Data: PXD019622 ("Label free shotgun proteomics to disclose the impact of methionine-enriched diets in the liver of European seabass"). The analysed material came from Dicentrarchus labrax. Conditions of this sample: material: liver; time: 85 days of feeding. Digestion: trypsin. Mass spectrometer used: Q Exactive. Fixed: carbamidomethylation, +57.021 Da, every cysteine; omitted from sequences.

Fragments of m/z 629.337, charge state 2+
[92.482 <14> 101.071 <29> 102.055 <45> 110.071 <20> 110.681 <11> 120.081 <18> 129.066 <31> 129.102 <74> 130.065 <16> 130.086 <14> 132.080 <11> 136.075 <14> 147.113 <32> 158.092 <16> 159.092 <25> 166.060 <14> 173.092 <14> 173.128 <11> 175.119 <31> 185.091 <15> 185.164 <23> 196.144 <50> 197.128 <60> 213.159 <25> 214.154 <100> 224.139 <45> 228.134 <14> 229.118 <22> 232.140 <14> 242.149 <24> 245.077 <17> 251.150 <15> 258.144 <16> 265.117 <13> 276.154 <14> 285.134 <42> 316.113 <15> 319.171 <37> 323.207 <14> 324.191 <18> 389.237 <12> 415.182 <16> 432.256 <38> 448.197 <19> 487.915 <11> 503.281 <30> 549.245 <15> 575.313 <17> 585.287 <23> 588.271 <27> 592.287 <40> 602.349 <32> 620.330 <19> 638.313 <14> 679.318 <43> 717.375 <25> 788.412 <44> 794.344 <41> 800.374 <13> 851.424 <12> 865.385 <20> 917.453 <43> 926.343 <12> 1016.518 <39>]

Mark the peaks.
147.113 -> y1; 276.154 -> y2; 389.237 -> y3; 503.281 -> y4; 602.349 -> y5; 717.375 -> y6; 788.412 -> y7; 917.453 -> y8; 1016.518 -> y9; 242.149 -> b2; 129.102 -> y1-H2O; 130.086 -> y1-NH3; 258.144 -> y2-H2O; 224.139 -> b2-H2O; 323.207 -> b3-H2O; 324.191 -> b3-NH3; 638.313 -> b6-H2O; 851.424 -> b8-H2O; 101.071 -> a1; 214.154 -> a2; 620.330 -> precursor-H2O++; 316.113 -> int. EAD; 415.182 -> int. VEAD; 102.055 -> E immonium

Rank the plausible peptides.
QIVEADVNLEK
Match confidence: very strong, 99%

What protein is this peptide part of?
P-type phospholipid transporter (LOC127354138, A0A8C4HAU3), residues 171 to 181.